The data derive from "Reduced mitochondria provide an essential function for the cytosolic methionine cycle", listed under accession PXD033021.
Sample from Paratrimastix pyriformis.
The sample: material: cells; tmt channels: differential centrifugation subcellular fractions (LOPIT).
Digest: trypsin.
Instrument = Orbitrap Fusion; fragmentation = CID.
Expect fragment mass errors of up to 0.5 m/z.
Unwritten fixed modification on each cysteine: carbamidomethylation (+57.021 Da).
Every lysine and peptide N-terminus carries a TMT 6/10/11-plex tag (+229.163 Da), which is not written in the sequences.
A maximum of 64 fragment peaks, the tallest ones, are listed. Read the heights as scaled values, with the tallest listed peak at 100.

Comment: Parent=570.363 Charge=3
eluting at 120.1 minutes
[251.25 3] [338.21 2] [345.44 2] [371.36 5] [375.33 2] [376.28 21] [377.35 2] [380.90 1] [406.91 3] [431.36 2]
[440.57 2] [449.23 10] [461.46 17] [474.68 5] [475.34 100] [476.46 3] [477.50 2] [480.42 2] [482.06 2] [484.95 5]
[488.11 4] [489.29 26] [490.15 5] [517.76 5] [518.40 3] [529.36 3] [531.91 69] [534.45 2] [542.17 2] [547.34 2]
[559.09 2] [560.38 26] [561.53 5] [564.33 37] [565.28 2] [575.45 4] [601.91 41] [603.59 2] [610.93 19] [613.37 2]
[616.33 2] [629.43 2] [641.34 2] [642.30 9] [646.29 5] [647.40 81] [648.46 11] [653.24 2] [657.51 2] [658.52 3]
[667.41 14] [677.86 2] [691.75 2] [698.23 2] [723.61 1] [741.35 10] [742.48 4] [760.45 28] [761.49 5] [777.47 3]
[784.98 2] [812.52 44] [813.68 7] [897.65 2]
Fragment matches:
y1+ +K: 376.28
y2+ +L: 489.29
y3+ +A: 560.38
y4+ +S: 647.40
y5+ +L: 760.45
y6+ +H: 897.65
y6++: 449.23
y7++ +A: 484.95
b3+ +DLA: 529.36
b4+ +L: 642.30
b5+ +V: 741.35
b6+ +A: 812.52
b6++: 406.91
b7++ +H: 475.34
b8++ +L: 531.91
b9++ +S: 575.45
b10++ +A: 610.93
b11++ +L: 667.41
b10-H2O++: 601.91
p-H2O+++: 564.33
y1+ isotope: 377.35
y2+ isotope: 490.15
y3+ isotope: 561.53
y4+ isotope: 648.46
y5+ isotope: 761.49
b6+ isotope: 813.68
Sequence: DLALVAHLSALK, firm
Mods: only the fixed ones; Formula: C73[13C]8H139N17[15N]2O20; Calculated monoisotopic mass: 1708.0653 Da; Observed mass: 1708.067 Da; Stretches of unproven order: D1-A3